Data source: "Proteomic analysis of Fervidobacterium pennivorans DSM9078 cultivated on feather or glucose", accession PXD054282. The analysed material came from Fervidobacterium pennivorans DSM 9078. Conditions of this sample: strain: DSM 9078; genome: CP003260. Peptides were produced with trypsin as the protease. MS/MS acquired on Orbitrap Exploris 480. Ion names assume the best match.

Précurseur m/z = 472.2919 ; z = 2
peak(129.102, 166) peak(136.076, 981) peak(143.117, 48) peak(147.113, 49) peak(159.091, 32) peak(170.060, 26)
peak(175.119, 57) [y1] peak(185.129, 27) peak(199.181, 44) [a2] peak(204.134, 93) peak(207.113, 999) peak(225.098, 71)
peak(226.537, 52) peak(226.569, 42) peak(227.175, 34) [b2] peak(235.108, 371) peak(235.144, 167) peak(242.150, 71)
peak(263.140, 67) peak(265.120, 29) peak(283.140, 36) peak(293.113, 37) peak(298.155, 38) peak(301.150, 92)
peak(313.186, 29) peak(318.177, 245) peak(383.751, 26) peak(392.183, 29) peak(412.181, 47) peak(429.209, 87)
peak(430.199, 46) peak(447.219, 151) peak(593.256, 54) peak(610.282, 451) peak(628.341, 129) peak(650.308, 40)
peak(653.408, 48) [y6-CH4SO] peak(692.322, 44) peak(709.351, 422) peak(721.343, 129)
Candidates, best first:
  ILAVKPM[Oxidation]R (very likely, 90%)
Neutral mass: 942.569 Da
Likely interfering peptide: AYVYENGK (2+), giving y1 147.113; y2 204.134; b2 235.108; y3 318.177; y4 447.219; y5 610.282; y6 709.351